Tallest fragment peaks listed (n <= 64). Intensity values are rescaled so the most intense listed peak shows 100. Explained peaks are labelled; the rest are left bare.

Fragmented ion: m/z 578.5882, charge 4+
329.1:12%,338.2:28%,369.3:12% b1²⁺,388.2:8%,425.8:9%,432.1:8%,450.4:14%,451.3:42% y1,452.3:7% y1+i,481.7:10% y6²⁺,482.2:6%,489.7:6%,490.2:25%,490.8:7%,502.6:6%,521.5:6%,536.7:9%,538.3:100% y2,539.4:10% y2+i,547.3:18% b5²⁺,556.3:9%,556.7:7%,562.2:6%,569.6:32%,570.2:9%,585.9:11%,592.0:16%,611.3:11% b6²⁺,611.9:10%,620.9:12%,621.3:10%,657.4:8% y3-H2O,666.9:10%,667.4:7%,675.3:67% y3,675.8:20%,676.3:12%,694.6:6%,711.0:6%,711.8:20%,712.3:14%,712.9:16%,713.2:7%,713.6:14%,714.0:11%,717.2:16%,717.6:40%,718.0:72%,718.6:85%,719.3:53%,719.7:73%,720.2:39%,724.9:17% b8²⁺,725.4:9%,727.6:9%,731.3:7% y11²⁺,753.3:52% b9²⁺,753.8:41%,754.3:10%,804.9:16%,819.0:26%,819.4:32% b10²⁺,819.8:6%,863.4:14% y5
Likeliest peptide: (tmtpro)-K(tmtpro)LEGGQQVGMHSK(tmtpro)
Certainty: 0.99
Theoretical neutral mass: 2310.3300 Da | Share of listed intensity explained: 31% | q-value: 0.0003 | Protein match: Serine/threonine-protein kinase Nek9 (NEK9, Q8TD19) | Order not shown by the fragments: E3-G5

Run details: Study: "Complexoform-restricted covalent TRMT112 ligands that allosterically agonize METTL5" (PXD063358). The sample was sourced from Homo sapiens. The sample: strain: Ramos; material: cells; extract: streptavidin enrichment of probe-labelled proteins (protein-directed ABPP); method: TMT multiplex, MS3, Orbitrap; multiplexed conditions: DMSO or competitors FWG-1A, FWG-1B, FWG-2A, FWG-2B (50 µM, 3 h) followed by alkyne probes FWG-3A, FWG-3B, FWG-4A, FWG-4B (10 µM, 1 h); fraction: 09. Digest: trypsin. Note that fragmentation was by CID. Fragment masses are of low resolution, good to about 0.5 m/z.